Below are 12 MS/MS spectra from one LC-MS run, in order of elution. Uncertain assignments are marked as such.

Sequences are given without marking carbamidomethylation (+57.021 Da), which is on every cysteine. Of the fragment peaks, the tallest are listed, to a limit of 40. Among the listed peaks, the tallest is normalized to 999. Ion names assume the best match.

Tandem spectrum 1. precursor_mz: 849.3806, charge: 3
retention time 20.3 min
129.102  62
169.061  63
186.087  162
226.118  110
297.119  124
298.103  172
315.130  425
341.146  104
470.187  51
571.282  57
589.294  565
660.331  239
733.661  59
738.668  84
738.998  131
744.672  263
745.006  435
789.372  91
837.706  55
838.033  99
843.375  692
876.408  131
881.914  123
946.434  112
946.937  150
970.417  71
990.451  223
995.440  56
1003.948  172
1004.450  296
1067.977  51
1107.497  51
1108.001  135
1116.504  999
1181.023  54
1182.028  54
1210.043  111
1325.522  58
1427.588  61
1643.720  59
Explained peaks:
  589.294 y6
  660.331 y7 +A
  789.372 y8 +E
  876.408 y9 +S
  990.451 y10 +N
  881.914 y17^2+
  946.434 y18^2+ +E
  1003.948 y19^2+ +D
  1067.977 y20^2+ +Q
  1116.504 y21^2+ +P
  744.672 y21^3+
  1181.023 y22^2+ +E
  186.087 b2 +QG
  315.130 b3 +E
  129.102 y1-18
  571.282 y6-18
  995.440 y19-17^2+
  1107.497 y21-18^2+
  1108.001 y21-17^2+
  169.061 b2-17
  297.119 b3-18
  298.103 b3-17
  1325.522 b12-17
  970.417 b18-18^2+
  843.375 prec-18^3+
  226.118 int. PQ
  341.146 int. PQD
  470.187 int. EPQD
  745.006 y21^3+ 13C
  946.937 y18^2+ 13C
  1004.450 y19^2+ 13C
Candidate sequences:
- QGEPQDESGREETLNSEAPGSSNK - good, 90%
Explained intensity: 90%

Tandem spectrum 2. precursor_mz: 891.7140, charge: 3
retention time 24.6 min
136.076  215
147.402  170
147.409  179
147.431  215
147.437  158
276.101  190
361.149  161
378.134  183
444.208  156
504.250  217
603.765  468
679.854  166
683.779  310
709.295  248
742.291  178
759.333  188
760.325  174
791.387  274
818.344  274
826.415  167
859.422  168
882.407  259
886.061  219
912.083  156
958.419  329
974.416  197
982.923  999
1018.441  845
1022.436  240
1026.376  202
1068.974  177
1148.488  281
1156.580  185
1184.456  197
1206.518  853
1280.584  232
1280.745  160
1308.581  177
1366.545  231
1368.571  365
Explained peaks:
  818.344 y7
  1022.436 y9 +GF
  1206.518 y11 +PS
  603.765 y11^2+
  1366.545 y12 +C
  683.779 y12^2+
  982.923 y17^2+
  1018.441 y18^2+ +A
  709.295 b7
  974.416 y17-17^2+
  361.149 b4-18
  136.076 Imm-Y
Candidate sequences:
- YGGTCVAPNKCVCPSGFTGSHCEK - good, 90%
Explained intensity: 47%

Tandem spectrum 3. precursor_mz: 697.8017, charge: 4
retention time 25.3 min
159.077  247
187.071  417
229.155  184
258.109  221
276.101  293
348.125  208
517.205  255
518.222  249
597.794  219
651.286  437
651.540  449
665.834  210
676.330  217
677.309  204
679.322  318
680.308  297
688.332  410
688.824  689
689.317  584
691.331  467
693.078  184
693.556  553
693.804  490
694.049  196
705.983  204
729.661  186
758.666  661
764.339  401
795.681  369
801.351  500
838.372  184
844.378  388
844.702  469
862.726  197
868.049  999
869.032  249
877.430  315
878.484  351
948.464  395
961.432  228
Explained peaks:
  680.308 y5
  961.432 y15^2+
  705.983 y17^3+ +GH
  729.661 y18^3+ +A
  758.666 y19^3+ +S
  801.351 y20^3+ +Q
  844.378 y21^3+ +E
  868.049 y22^3+ +A
  651.286 y22^4+
  187.071 b2 +GE
  258.109 b3 +A
  159.077 a2
  693.556 prec-17^4+
  651.540 y22^4+ 13C
  693.804 prec-17^4+ 13C
  694.049 prec-17^4+ 13C2
Candidate sequences:
- GEAEQSAGHPSEHLFICEECGRCK - good, 90%
Explained intensity: 46%

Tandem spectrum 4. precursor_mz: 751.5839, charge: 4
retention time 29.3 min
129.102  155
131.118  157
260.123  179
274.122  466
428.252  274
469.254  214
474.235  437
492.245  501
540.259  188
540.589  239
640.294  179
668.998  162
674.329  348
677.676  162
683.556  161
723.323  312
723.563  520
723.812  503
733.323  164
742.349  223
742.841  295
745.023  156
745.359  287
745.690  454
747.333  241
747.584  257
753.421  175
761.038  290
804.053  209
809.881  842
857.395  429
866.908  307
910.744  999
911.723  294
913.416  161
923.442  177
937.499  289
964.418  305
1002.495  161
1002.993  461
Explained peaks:
  640.294 y10^2+
  809.881 y13^2+ +PEL
  540.259 y13^3+
  866.908 y14^2+ +N
  923.442 y15^2+ +I
  677.676 y17^3+ +GK
  761.038 y19^3+ +SY
  804.053 y20^3+ +E
  857.395 y21^3+ +C
  910.744 y22^3+ +C
  274.122 b2 +LC
  747.333 prec-17^4+
  540.589 y13^3+ 13C
  747.584 prec-17^4+ 13C
Candidate sequences:
- LCCCESYGKINPELVCCNPHHLSR - good, 90%
Explained intensity: 40%

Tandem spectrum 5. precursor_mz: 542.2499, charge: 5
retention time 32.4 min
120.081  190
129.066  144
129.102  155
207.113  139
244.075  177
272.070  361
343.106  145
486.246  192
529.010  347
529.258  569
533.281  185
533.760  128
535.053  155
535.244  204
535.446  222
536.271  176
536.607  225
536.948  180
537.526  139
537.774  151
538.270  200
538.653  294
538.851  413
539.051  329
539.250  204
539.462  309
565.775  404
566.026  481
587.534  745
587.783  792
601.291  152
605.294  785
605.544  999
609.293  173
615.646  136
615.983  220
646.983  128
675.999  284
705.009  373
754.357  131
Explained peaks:
  609.293 y16^3+
  646.983 y17^3+ +L
  675.999 y18^3+ +S
  705.009 y19^3+ +S
  272.070 b2-18
  343.106 b3-18
  538.653 prec-18^5+
  538.851 prec-17^5+
  120.081 Imm-F
  539.051 prec-17^5+ 13C
  539.250 prec-17^5+ 13C2
Candidate sequences:
- ECASFSSLENLQRHMAAHHGDGPR - tentative, 60%

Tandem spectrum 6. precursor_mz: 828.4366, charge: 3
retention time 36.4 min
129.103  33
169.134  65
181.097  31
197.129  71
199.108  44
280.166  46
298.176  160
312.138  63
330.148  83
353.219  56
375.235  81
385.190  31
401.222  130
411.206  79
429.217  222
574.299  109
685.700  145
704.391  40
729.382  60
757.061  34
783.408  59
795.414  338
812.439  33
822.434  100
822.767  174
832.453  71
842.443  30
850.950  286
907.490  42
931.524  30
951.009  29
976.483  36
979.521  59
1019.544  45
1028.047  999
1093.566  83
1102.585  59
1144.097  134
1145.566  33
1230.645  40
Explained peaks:
  375.235 y3 +SIR
  704.391 y6 +TLD
  832.453 y7 +Q
  931.524 y8 +V
  1102.585 y10 +GN
  1230.645 y11 +Q
  850.950 y16^2+
  907.490 y17^2+ +L
  951.009 y18^2+ +S
  979.521 y19^2+ +G
  1028.047 y20^2+ +P
  1093.566 y21^2+ +M
  729.382 y21^3+
  1144.097 y22^2+ +T
  795.414 y23^3+ +P
  197.129 b2 +VP
  298.176 b3 +T
  429.217 b4 +M
  783.408 b8
  842.443 y16-17^2+
  280.166 b3-18
  411.206 b4-18
  169.134 a2
  401.222 a4
  822.434 prec-18^3+
  822.767 prec-17^3+
  181.097 int. PT-18
  199.108 int. PT
  312.138 int. PTM-18
  330.148 int. PTM
Candidate sequences:
- VPTMPGSLPTGSKQGNVQTLDSIR - firm, 99%
Explained intensity: 87%

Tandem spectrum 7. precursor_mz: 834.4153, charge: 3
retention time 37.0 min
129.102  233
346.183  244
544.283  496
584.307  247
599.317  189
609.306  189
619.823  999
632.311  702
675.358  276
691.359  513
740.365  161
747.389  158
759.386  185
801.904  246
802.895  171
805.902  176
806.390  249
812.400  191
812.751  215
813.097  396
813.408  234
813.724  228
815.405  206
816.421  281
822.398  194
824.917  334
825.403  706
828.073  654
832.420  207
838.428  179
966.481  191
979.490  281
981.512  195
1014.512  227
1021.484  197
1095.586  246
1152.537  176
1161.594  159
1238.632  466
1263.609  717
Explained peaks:
  544.283 y5
  691.359 y6 +F
  346.183 y6^2+
  838.428 y7 +F
  966.481 y8 +Q
  1263.609 y11 +PAE
  632.311 y11^2+
  981.512 b11
  584.307 b12^2+ +W
  1238.632 b13 +A
  619.823 b13^2+
  832.420 b17^2+
  979.490 b19^2+ +FF
  759.386 b16-18^2+
Candidate sequences:
- GKARPAGNTGAWAPAEQFFPASNR - good, 90%
Explained intensity: 46%

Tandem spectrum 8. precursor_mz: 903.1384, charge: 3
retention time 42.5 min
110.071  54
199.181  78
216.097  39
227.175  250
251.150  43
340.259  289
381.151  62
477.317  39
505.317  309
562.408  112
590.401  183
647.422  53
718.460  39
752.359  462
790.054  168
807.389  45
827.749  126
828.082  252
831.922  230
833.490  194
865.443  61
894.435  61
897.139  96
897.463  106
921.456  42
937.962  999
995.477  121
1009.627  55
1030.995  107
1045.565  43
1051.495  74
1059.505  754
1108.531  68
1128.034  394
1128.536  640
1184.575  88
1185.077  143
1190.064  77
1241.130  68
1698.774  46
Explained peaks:
  1009.627 y9
  505.317 y9^2+
  831.922 y14^2+
  937.962 y16^2+ +PD
  995.477 y17^2+ +D
  1030.995 y18^2+ +A
  1059.505 y19^2+ +G
  1128.034 y20^2+ +H
  1184.575 y21^2+ +L
  790.054 y21^3+
  1241.130 y22^2+ +L
  827.749 y22^3+
  865.443 y23^3+ +L
  227.175 b2 +LL
  340.259 b3 +L
  590.401 b5 +LH
  647.422 b6 +G
  718.460 b7 +A
  833.490 b8 +D
  1045.565 b10 +PD
  1698.774 b15
  199.181 a2
  562.408 a5
  897.139 prec-18^3+
  897.463 prec-17^3+
  251.150 int. LH
  381.151 int. HGAD
  477.317 int. LLLH
  110.071 Imm-H
  828.082 y22^3+ 13C
  1128.536 y20^2+ 13C
  1185.077 y21^2+ 13C
Candidate sequences:
- LLLLHGADPDYNCTDQGLLARVPR - good, 90%
Explained intensity: 88%

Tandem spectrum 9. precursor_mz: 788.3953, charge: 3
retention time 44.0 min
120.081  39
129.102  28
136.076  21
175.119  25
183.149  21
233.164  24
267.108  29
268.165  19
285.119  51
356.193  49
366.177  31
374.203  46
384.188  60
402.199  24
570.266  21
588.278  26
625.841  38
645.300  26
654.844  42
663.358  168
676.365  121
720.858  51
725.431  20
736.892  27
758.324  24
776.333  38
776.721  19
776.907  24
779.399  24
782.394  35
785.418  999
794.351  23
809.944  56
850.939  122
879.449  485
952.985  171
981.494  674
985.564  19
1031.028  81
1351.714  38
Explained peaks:
  175.119 y1 +R
  663.358 y13^2+
  736.892 y14^2+ +F
  785.418 y15^2+ +P
  850.939 y16^2+ +M
  879.449 y17^2+ +G
  952.985 y18^2+ +F
  981.494 y19^2+ +G
  1031.028 y20^2+ +V
  402.199 b5
  794.351 b9
  654.844 y13-17^2+
  776.907 y15-17^2+
  285.119 b4-18
  384.188 b5-18
  588.278 b7-18
  645.300 b8-18
  776.333 b9-18
  374.203 a5
  782.394 prec-18^3+
  120.081 Imm-F
Candidate sequences:
- AGSSVGFGMPFPPAQGSVGRGPFR - good, 90%
Explained intensity: 83%

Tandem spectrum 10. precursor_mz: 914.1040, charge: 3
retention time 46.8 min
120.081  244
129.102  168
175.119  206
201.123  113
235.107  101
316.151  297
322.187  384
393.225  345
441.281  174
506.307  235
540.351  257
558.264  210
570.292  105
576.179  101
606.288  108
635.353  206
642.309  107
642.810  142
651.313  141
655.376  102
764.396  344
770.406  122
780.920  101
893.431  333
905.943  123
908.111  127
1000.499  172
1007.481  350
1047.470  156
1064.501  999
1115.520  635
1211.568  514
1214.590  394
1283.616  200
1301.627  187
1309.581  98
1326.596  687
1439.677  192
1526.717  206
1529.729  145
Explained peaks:
  175.119 y1 +R
  322.187 y2 +F
  393.225 y3 +A
  506.307 y4 +L
  635.353 y5 +E
  764.396 y6 +E
  893.431 y7 +E
  1007.481 y8 +N
  1064.501 y9 +G
  1211.568 y10 +F
  606.288 y10^2+
  1326.596 y11 +D
  1439.677 y12 +L
  1526.717 y13 +S
  441.281 b4
  540.351 b5 +V
  655.376 b6 +D
  770.406 b7 +D
  1000.499 b9 +TE
  1115.520 b10 +D
  558.264 b10^2+
  1214.590 b11 +V
  1301.627 b12 +S
  651.313 b12^2+
  1529.729 b14 +LD
  1047.470 y9-17
  1309.581 y11-17
  120.081 b2-18^2+
  642.309 b12-18^2+
  908.111 prec-18^3+
  201.123 int. SL
  316.151 int. SLD
  642.810 b12-18^2+ 13C
Candidate sequences:
- KQALVDDTEDVSLDFGNEEELAFR - firm, 99%
Explained intensity: 91%

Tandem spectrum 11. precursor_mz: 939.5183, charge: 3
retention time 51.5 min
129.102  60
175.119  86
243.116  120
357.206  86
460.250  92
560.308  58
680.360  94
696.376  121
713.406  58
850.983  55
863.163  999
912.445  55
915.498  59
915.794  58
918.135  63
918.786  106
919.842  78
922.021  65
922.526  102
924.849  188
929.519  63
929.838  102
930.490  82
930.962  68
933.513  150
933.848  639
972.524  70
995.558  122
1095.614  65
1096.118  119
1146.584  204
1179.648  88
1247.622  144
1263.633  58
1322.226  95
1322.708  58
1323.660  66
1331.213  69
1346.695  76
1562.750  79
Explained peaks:
  175.119 y1 +R
  460.250 y4 +PTS
  713.406 y6 +PR
  357.206 y6^2+
  922.021 y16^2+
  995.558 y17^2+ +F
  1095.614 y19^2+ +SL
  863.163 y22^3+ +IQR
  1263.633 b11
  696.376 y6-17
  972.524 y8-17
  933.513 prec-18^3+
  933.848 prec-17^3+
  922.526 y16^2+ 13C
  1096.118 y19^2+ 13C
Candidate sequences:
- NDIQRSLFTTSPLLLQYIPRPTSR - good, 90%
Explained intensity: 56%

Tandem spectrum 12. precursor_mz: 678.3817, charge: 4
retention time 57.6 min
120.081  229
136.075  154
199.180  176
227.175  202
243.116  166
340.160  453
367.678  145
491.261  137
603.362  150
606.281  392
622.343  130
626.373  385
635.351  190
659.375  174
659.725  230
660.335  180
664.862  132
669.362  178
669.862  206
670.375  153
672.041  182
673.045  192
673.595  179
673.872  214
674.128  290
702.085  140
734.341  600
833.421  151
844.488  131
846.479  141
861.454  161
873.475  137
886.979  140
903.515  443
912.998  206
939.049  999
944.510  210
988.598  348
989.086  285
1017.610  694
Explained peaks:
  491.261 y4
  606.281 y5 +D
  734.341 y6 +Q
  367.678 y6^2+
  833.421 y7 +V
  873.475 y16^2+
  227.175 b2 +LL
  989.086 b18^2+
  659.725 b18^3+
  199.180 a2
  673.872 prec-18^4+
  674.128 prec-17^4+
Candidate sequences:
- LLPQLLRMHVRPLAPAAVQDTQSR - good, 90%
Explained intensity: 30%

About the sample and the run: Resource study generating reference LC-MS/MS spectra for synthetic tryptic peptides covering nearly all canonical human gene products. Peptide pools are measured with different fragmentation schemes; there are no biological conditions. Sample conditions: run type: standard. The spectra were recorded with HCD fragmentation. The sample consists of synthetic peptides.